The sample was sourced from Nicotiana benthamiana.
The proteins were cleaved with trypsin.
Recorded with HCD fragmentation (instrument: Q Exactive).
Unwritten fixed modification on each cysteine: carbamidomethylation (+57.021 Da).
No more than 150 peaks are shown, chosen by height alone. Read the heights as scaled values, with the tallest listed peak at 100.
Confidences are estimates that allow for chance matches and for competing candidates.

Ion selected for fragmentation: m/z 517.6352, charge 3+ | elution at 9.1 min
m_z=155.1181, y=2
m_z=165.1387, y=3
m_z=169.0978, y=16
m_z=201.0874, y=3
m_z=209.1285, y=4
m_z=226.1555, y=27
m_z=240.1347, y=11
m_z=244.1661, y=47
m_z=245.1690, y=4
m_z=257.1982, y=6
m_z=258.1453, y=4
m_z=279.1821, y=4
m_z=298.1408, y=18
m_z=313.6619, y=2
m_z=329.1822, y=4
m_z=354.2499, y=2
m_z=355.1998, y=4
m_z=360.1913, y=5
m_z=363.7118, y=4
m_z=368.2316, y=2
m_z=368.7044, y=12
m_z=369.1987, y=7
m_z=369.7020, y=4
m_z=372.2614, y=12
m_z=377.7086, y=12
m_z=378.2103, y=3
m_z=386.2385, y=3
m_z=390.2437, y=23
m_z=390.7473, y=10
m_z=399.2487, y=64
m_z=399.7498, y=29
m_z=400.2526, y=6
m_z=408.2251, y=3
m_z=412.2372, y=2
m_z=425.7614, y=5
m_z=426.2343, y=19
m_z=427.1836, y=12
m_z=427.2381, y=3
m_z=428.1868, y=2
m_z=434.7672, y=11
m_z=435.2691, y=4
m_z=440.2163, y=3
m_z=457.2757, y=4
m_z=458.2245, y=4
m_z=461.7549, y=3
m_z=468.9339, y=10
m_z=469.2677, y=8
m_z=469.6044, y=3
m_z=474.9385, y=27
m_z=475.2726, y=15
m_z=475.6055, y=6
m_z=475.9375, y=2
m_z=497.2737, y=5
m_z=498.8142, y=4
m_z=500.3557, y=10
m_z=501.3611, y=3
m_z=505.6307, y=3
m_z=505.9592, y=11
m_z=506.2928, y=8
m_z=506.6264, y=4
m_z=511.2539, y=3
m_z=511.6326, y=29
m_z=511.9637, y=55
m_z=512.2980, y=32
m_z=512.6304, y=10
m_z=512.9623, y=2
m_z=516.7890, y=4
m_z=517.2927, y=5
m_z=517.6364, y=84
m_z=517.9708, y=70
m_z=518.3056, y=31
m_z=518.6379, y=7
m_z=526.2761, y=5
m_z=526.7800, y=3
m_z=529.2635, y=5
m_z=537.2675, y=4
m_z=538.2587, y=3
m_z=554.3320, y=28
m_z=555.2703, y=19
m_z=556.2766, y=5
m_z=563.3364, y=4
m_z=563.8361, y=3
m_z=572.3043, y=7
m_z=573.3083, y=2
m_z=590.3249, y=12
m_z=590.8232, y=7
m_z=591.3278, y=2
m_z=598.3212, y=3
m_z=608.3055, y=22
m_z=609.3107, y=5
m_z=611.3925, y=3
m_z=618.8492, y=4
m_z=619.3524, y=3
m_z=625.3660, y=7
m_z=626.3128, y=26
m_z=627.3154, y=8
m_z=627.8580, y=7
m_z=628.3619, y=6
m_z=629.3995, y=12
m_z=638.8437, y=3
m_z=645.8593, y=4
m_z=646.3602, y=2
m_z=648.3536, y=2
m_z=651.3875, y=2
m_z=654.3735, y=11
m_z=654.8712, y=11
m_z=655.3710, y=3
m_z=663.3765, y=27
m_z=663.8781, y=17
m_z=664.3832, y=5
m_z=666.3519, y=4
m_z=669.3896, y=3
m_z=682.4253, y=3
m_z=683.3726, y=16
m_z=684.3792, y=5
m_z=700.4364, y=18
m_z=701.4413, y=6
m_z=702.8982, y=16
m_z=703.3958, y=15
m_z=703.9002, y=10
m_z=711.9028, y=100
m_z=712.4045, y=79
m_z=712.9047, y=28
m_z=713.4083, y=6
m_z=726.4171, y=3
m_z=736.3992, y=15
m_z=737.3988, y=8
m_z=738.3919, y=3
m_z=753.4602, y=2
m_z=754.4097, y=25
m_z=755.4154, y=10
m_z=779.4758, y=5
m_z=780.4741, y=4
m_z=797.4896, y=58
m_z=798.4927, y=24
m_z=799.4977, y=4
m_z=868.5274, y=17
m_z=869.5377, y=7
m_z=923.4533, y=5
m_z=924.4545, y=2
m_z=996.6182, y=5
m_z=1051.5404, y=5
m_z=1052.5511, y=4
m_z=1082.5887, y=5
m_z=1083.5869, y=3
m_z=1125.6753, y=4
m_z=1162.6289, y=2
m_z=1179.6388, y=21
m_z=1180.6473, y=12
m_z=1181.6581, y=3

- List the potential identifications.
  KPAEEKAPAEKKPK
Match confidence: 99%

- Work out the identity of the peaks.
  y2 +PK (244.1661); y3 +K (372.2614); y4 +K (500.3557); y5 +E (629.3995); y6 +A (700.4364); y7 +P (797.4896); y7^2 (399.2487); y8 +A (868.5274); y8^2 (434.7672); y9 +K (996.6182); y9^2 (498.8142); y10 +E (1125.6753); y10^2 (563.3364); y11^2 +E (627.8580); y12^2 +A (663.3765); y13^2 +P (711.9028); y13^3 (474.9385); b2 +KP (226.1555); b4 +AE (426.2343); b6 +EK (683.3726); b7 +A (754.4097); b7^2 (377.7086); b9^2 +PA (461.7549); b10 +E (1051.5404); b10^2 (526.2761); b11 +K (1179.6388); b11^2 (590.3249); b12^2 +K (654.3735); b13^2 +P (702.8982); y3-H2O (354.2499); y5-H2O (611.3925); y6-H2O (682.4253); y7-H2O (779.4758); y7-H2O^2 (390.2437); y8-H2O^2 (425.7614); y10-H2O^2 (554.3320); y11-H2O^2 (618.8492); b2-NH3 (209.1285); b3-H2O (279.1821); b4-H2O (408.2251); b5-H2O (537.2675); b6-NH3 (666.3519); b7-H2O (736.3992); b7-H2O^2 (368.7044); b7-NH3^2 (369.1987); b12-NH3^2 (645.8593); a7 (726.4171); parent-H2O^3 (511.6326); parent-NH3^3 (511.9637); parent^3 (517.6364); internal PA (169.0978); internal AE (201.0874); internal APA (240.1347); internal KK (257.1982); internal EK (258.1453); internal PAE (298.1408); internal EKA (329.1822); internal KAPA (368.2316); internal EKK (386.2385); internal PAEE (427.1836); internal AEKK (457.2757); internal AEEK (458.2245); internal PAEEKA (626.3128); internal PAEKKP (651.3875); y2 13C (245.1690); b7-NH3^2 13C (369.7020); b7^2 13C (378.2103); y7-H2O^2 13C (390.7473); y7^2 13C (399.7498); y7^2 13C2 (400.2526); b4 13C (427.2381); internal PAEE 13C (428.1868); y8^2 13C (435.2691); y13^3 13C (475.2726); y13^3 13C2 (475.6055); y13^3 13C3 (475.9375); y4 13C (501.3611); parent-NH3^3 13C (512.2980); parent-NH3^3 13C2 (512.6304); parent-NH3^3 13C3 (512.9623); parent^3 13C (517.9708); parent^3 13C2 (518.3056); parent^3 13C3 (518.6379); b10^2 13C (526.7800); y10^2 13C (563.8361); b11^2 13C (590.8232); b11^2 13C2 (591.3278); y11-H2O^2 13C (619.3524); internal PAEEKA 13C (627.3154); y11^2 13C (628.3619); b12-NH3^2 13C (646.3602); b12^2 13C (654.8712); b12^2 13C2 (655.3710); y12^2 13C (663.8781); y12^2 13C2 (664.3832); b6 13C (684.3792); y6 13C (701.4413); b13^2 13C (703.3958); b13^2 13C2 (703.9002); y13^2 13C (712.4045); y13^2 13C2 (712.9047); y13^2 13C3 (713.4083); b7-H2O 13C (737.3988); b7 13C (755.4154); y7-H2O 13C (780.4741); y7 13C (798.4927); y7 13C2 (799.4977); y8 13C (869.5377); b10 13C (1052.5511); b11 13C (1180.6473); b11 13C2 (1181.6581)